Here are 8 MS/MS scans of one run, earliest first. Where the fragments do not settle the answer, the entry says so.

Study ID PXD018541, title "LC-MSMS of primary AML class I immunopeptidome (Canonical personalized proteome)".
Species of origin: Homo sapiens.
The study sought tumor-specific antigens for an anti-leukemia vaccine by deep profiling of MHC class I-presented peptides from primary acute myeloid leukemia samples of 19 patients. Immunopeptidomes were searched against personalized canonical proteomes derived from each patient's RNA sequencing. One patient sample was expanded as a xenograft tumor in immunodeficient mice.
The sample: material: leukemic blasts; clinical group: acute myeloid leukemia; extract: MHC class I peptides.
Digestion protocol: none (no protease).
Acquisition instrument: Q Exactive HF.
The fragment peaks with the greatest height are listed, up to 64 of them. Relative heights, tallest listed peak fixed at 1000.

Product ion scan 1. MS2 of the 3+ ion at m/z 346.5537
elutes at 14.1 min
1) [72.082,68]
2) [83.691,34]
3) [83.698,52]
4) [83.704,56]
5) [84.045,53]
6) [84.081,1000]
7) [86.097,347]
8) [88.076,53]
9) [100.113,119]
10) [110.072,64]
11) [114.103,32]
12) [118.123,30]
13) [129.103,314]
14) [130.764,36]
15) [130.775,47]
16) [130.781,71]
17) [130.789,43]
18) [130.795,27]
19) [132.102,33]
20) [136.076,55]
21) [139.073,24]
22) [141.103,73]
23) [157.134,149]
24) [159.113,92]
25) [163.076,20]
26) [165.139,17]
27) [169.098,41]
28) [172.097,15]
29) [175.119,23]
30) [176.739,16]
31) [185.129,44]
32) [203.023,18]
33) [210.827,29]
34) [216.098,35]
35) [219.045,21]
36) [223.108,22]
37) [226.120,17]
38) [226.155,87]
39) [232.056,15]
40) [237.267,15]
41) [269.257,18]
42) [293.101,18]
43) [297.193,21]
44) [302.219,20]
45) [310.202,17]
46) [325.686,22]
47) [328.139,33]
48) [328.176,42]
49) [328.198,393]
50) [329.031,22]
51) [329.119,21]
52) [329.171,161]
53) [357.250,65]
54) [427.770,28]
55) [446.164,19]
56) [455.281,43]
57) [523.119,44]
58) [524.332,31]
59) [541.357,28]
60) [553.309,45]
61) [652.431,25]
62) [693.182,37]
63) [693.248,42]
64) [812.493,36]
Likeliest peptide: KPAKQQPKL, probability 0.65 / something else, probability 0.35
Fragment matches:
84.045 imm(Q-NH3)
84.081 imm(K-NH3)
86.097 imm(L/I)
132.102 y_1+
226.155 b_2+
297.193 b_3+
357.250 y_3+
455.281 y_8++
812.493 y_7+

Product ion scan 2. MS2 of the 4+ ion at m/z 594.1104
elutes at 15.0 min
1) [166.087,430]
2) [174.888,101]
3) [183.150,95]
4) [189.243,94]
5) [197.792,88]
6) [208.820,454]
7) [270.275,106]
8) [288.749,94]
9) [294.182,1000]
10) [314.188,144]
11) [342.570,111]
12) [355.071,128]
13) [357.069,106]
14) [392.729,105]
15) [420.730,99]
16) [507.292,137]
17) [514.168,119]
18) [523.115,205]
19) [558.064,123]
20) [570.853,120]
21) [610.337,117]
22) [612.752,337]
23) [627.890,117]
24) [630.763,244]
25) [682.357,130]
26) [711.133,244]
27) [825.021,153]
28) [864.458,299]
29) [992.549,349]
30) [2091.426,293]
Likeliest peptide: ARRKDAKSVKIKKNKDNVKF, probability 0.90
PTMs: none; Theoretical neutral mass: 2372.4128 Da; Protein match: Large ribosomal subunit protein eL38 (RPL38, P63173); Protein positions: 15-34; Residues the ladder does not order: A1-D5, A6-K10, I11-K12, N14-D16, N17-V18
Fragment matches:
166.087 y_1+
294.182 y_2+
314.188 b_5++
507.292 y_4+
570.853 b_10++
610.337 b_5-NH3+
864.458 y_7+
992.549 y_8+

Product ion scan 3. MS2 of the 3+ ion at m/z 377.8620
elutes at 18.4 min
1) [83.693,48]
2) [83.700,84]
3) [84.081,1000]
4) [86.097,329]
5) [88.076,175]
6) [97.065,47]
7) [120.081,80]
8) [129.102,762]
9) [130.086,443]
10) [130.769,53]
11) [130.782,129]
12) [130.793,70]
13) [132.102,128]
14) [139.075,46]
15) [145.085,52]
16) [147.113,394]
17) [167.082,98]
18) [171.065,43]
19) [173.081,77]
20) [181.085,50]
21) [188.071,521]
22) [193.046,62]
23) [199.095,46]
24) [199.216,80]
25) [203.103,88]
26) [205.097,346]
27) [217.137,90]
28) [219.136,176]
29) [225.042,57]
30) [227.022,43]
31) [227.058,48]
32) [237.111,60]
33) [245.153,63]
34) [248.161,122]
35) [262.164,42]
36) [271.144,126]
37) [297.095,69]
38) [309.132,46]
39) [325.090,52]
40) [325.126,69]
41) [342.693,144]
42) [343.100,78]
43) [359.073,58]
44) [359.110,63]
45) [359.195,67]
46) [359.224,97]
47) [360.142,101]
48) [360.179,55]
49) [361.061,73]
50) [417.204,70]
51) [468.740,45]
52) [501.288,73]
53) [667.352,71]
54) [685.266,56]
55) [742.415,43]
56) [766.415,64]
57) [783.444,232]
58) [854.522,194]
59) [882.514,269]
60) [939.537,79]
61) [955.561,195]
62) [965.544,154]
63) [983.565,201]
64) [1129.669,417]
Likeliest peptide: KTCRFHPDK, probability 0.25 / something else, probability 0.75
Fragment matches:
84.081 imm(K-NH3)
120.081 imm(F)
129.102 y_1-H2O+
130.086 y_1-NH3+
147.113 y_1+
167.082 b_3++
359.195 y_3+

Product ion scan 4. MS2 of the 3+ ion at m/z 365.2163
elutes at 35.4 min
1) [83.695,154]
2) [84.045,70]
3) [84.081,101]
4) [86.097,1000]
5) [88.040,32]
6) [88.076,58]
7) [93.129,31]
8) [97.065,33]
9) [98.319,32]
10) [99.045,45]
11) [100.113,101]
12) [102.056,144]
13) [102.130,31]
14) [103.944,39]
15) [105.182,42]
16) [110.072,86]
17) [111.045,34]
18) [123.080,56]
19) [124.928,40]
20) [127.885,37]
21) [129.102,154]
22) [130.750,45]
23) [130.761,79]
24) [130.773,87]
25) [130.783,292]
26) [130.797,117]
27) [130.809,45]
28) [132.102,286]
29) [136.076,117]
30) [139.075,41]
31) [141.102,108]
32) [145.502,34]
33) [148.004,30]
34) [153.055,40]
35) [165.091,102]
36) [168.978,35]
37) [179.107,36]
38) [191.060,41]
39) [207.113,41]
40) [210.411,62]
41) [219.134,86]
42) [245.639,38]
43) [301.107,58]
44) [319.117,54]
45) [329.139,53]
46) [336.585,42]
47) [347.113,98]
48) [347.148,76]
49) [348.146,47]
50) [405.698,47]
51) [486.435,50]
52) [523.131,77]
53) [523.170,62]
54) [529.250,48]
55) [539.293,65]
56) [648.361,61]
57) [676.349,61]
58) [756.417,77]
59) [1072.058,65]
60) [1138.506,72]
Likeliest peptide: not identified

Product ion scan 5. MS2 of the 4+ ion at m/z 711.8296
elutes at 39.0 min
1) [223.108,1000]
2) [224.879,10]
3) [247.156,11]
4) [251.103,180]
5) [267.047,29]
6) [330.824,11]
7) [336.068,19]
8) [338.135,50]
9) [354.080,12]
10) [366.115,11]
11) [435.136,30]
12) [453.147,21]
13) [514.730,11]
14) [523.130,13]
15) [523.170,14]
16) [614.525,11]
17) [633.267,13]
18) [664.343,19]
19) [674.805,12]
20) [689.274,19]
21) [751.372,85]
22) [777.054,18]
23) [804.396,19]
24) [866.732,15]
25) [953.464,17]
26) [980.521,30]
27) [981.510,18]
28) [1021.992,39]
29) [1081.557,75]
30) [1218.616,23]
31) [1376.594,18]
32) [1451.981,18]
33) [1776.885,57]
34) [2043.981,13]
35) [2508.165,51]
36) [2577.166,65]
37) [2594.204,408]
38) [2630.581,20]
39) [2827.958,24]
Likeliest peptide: unidentified

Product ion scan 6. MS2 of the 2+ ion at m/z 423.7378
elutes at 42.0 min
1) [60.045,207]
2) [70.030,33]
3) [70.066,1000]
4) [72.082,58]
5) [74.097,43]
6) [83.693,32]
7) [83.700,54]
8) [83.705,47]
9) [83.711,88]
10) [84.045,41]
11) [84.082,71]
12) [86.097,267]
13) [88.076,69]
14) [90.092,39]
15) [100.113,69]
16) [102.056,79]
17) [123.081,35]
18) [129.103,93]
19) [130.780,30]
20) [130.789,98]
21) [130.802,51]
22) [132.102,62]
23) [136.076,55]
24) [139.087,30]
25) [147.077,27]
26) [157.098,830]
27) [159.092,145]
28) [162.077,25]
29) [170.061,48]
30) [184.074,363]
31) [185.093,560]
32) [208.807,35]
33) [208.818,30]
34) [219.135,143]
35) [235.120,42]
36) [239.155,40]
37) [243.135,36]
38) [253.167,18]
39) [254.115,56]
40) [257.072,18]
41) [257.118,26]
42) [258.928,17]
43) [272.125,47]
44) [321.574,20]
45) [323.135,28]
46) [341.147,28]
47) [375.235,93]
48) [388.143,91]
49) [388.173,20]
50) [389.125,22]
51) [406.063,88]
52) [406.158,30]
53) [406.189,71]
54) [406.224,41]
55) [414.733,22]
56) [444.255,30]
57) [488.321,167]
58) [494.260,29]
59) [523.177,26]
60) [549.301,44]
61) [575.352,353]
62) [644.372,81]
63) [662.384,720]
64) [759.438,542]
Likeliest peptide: SPSSIRSL, probability 0.98
PTMs: none; Theoretical neutral mass: 845.4607 Da; Protein match: DNA replication licensing factor MCM5 (MCM5, P33992); Protein positions: 133-140; Residues the ladder does not order: none
Fragment matches:
60.045 a_1+
70.066 imm(P)
86.097 imm(L/I)
132.102 y_1+
157.098 a_2+
185.093 b_2+
219.135 y_2+
254.115 b_3-H2O+
272.125 b_3+
341.147 b_4-H2O+
375.235 y_3+
414.733 prec-H2O++
444.255 internal-SSIR
488.321 y_4+
575.352 y_5+
644.372 y_6-H2O+
662.384 y_6+
759.438 y_7+

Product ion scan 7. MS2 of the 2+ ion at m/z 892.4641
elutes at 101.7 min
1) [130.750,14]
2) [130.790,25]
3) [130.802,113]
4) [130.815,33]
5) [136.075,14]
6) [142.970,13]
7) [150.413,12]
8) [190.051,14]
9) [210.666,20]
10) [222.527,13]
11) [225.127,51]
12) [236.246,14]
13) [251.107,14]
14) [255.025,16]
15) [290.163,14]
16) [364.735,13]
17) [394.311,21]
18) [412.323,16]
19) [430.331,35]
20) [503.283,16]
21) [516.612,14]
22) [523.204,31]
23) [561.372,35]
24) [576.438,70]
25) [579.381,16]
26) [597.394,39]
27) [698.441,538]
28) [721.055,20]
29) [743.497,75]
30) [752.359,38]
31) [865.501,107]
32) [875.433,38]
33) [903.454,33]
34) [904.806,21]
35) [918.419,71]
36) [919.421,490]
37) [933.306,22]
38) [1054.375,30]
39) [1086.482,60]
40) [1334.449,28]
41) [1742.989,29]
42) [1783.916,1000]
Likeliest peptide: no reliable match

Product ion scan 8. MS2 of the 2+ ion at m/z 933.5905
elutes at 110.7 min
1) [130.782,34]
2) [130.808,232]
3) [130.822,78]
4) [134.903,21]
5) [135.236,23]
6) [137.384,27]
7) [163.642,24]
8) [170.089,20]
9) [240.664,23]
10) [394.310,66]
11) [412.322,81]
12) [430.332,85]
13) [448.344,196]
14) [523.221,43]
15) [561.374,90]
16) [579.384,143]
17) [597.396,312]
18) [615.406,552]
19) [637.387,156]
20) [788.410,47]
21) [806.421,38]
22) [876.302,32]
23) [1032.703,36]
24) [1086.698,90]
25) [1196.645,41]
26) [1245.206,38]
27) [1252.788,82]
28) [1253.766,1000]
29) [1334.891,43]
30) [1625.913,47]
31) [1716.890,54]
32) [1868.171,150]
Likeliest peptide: unidentified